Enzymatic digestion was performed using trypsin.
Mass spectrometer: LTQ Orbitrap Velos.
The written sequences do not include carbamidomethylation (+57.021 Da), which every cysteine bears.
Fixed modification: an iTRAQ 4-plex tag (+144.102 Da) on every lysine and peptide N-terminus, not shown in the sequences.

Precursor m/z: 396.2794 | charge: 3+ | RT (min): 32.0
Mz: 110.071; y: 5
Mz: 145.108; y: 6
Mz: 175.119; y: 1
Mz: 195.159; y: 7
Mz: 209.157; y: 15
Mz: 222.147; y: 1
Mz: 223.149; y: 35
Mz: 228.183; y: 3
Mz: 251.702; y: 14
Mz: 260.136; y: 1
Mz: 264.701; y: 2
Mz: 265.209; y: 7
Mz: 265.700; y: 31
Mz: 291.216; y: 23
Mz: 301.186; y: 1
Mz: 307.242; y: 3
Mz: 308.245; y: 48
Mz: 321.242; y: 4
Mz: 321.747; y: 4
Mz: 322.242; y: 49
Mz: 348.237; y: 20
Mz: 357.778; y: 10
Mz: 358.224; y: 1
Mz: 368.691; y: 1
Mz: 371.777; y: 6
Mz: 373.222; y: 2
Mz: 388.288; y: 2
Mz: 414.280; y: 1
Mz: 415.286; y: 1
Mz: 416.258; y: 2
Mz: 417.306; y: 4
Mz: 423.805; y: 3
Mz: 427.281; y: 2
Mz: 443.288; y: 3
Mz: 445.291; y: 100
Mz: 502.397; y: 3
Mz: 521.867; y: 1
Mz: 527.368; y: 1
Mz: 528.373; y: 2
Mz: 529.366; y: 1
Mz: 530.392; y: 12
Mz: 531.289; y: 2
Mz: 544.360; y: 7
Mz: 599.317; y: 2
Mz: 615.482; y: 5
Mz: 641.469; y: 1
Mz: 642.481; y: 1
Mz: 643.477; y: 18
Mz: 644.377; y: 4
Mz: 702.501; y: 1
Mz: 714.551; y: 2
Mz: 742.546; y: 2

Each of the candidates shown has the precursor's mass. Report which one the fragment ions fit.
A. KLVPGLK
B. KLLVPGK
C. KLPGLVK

B fits best. b and y ion matches: 5 for A, 13 for B and 5 for C.

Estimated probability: 99%
Identified fragments:
145.11  tag ion
209.16  b1++
223.15  y3++
265.70  b2++
291.22  y1+
322.24  b3++
348.24  y2+
371.78  b4++
417.31  b1+
427.28  y3-H2O+
445.29  y3+
502.40  a2+
530.39  b2+
544.36  y4+
615.48  a3+
643.48  b3+
714.55  a4+
742.55  b4+